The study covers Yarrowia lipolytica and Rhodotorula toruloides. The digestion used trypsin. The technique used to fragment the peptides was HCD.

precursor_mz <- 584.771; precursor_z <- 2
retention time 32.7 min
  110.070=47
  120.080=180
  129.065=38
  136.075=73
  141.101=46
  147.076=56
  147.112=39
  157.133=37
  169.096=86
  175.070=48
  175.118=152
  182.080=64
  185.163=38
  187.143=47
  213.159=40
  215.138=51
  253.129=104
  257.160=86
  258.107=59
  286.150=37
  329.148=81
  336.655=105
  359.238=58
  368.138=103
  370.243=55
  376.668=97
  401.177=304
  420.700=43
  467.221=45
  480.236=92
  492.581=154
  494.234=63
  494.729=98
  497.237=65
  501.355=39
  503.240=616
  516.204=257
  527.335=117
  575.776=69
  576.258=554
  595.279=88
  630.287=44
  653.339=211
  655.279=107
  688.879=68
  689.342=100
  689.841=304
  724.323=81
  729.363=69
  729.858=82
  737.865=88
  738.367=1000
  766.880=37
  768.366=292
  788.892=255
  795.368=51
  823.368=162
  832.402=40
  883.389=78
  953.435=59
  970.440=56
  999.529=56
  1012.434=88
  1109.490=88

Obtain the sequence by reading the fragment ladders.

The precursor appears at m/z 584.771 with charge 2+; its neutral mass is 1167.527 Da.

In the y series, reading runs from the C-terminus and begins at water plus a proton (19.018):
y1 182.080: +163.062 = Y
y2 329.148: +147.068 = F
y4 497.237: +168.089 = possibly A + P (order not shown)
y5 653.339: +156.102 = R
y6 768.366: +115.027 = D
y7 883.389: +115.023 = D
y8 1012.434: +129.045 = E
Last y ion to whole peptide (MH+): 156.10 = R

b series, read from the N-terminus, starting from a proton (1.007):
b2 286.150: +285.143 = possibly E + R, or V + W (order not shown)
b3 401.177: +115.027 = D
b4 516.204: +115.027 = D

So far the sequence reads REDDR{168.089}FY, with masses in place of the unread parts.

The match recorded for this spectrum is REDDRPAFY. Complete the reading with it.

PA accounts for the 168.089 gap (calc. 168.090).
The whole peptide comes to 1167.531 Da, against 1167.527 measured.

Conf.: 99%
Peak annotations: 182.080 -> y1, 329.148 -> y2, 497.237 -> y4, 653.339 -> y5, 768.366 -> y6, 883.389 -> y7, 1012.434 -> y8, 286.150 -> b2, 401.177 -> b3, 516.204 -> b4, 336.655 -> b5++, 420.700 -> b7++, 494.234 -> b8++, 655.279 -> b5-NH3, 376.668 -> b6-NH3++, 823.368 -> b7-NH3, 970.440 -> b8-NH3, 576.258 -> parent-NH3++, 120.080 -> imm F, 136.075 -> imm Y